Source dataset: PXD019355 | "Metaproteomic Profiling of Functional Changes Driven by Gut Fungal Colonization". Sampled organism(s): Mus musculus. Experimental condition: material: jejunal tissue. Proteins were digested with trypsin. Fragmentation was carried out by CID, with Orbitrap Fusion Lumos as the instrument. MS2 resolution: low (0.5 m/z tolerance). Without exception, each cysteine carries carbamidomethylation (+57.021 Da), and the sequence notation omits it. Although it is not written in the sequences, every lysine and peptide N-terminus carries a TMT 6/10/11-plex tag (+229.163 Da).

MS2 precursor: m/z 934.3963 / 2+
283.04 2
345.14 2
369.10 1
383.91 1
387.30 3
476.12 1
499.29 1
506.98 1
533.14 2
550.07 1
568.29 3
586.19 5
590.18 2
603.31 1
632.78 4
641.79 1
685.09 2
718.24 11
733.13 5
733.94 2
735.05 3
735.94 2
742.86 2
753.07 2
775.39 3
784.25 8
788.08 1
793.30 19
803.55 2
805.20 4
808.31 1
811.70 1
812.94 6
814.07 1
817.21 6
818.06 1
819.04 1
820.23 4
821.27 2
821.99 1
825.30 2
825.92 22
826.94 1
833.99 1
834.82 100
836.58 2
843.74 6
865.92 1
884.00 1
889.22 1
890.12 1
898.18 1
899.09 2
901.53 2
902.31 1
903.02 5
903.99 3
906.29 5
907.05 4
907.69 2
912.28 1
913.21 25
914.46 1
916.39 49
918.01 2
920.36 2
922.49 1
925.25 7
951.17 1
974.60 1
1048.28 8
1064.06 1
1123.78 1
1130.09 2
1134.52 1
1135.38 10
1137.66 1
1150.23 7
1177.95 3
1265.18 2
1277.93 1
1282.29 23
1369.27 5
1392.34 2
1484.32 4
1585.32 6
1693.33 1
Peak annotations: 586.19 is y5; 733.13 is y6; 820.23 is y7; 1150.23 is y10; 1392.34 is y13; 590.18 is b4; 718.24 is b5; 805.20 is b6; 1048.28 is b8; 1135.38 is b9; 1282.29 is b10; 1369.27 is b11; 1484.32 is b12; 1585.32 is b13; 916.39 is b7-H2O; 906.29 is a7; 925.25 is precursor-H2O++; 733.94 is y6 isotope; 821.27 is y7 isotope
Top hit: DMGGQSENSFSDTTY
ID confidence: 98%
Could also be: -
Modifications: only the fixed ones
Chemical formula: C74[13C]4H115N18[15N]O32S
Mass error: -0.0 ppm
Intensity explained: 35%
Cleavages seen: 10 of 14
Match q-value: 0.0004
Species: Mus musculus
Precursor neutral mass: 1866.778 Da
Termini: one end was not made by the enzyme